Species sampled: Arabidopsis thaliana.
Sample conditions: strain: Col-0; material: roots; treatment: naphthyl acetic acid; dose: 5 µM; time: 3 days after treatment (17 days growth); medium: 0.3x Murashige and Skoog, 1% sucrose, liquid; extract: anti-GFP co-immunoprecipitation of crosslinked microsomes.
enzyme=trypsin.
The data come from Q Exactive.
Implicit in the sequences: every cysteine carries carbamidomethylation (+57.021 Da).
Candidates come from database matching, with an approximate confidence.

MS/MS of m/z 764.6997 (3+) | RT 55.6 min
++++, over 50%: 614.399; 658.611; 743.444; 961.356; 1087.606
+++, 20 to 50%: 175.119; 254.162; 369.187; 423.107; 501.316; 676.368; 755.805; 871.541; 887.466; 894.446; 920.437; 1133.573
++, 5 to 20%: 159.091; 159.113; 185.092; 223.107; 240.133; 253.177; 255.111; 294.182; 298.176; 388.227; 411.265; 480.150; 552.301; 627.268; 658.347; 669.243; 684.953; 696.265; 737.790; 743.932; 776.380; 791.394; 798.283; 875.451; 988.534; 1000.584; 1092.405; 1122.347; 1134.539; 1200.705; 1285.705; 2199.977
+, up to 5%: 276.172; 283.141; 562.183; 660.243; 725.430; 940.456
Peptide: GTEHEDEYMISEKELLVNR
Certainty: firm
Chemical formula: C97H154N26O36S; Error: +1.4 ppm; Share of listed intensity explained: 43%; Backbone bonds with an ion: 12 of 18; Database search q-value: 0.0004; From protein: Trafficking protein particle complex subunit (TRAPPC5, Q9FGU1); Position in protein: 109-127; Protein's organism: Arabidopsis thaliana; Precursor neutral mass: 2291.077 Da; Order not shown by the fragments: G1-D6, V17-N18
Ion assignments: [(175.12, "y1"), (388.23, "y3"), (501.32, "y4"), (614.40, "y5"), (669.24, "b6"), (725.43, "y6-H2O"), (743.44, "y6"), (798.28, "b7"), (871.54, "y7"), (961.36, "b8"), (1000.58, "y8"), (1087.61, "y9"), (1092.41, "b9"), (1200.71, "y10")]